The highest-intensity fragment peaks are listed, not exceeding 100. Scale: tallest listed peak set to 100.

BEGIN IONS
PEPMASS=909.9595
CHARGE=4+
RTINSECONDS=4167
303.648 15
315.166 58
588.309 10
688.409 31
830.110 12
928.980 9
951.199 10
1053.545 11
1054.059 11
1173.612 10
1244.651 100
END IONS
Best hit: SQVFSTAADNQPAVDIHVLQGERPMAADNKTLGR
ID confidence: 60%
Neutral mass: 3635.809 Da
Annotation: 1244.651 = y23²⁺ | 315.166 = b3 | 688.409 = y6 | 830.110 = y23³⁺ | 1053.545 = y19²⁺ | 1173.612 = y11

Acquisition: The sample was prepared from Streptococcus mutans serotype C. The sample: material: cytoplasmic membrane; medium: Terleckyj defined medium; genotype: sfp deletion. The peptides come from proteins digested with trypsin. Instrument: Q Exactive HF.